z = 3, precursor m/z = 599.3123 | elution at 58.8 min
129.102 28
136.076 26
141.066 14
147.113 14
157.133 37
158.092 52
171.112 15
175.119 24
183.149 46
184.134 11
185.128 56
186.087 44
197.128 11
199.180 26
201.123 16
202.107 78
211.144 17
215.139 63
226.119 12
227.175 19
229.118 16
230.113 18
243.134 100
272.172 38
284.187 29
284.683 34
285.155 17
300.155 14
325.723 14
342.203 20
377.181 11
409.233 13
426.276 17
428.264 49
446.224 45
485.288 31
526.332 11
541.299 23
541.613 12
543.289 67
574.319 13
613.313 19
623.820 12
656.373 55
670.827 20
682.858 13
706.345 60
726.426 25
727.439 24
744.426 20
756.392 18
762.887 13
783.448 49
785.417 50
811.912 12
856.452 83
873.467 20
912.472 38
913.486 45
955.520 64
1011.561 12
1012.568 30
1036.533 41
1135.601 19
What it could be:
1) NAVFTQVYEGLKPSDK (0.99)
Molecular formula: C81H126N20O26
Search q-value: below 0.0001
Observed mass: 1794.915 Da
Peak assignments: 129.102: y1-H2O, 136.076: Imm-Y, 147.113: y1, 158.092: a2, 186.087: b2, 285.155: b3, 300.155: int. EGL, 377.181: int. FTQ, 446.224: y4, 574.319: y5, 623.820: y11-NH3++, 682.858: y12++, 744.426: y7, 756.392: y13++, 873.467: y8, 1036.533: y9, 1135.601: y10

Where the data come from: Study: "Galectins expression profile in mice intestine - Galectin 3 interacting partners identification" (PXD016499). The biological source of the sample is Mus musculus. Conditions of this sample: strain: C57BL/6; material: jejunum enterocytes. The peptides result from digestion with trypsin. The fragments were produced by HCD.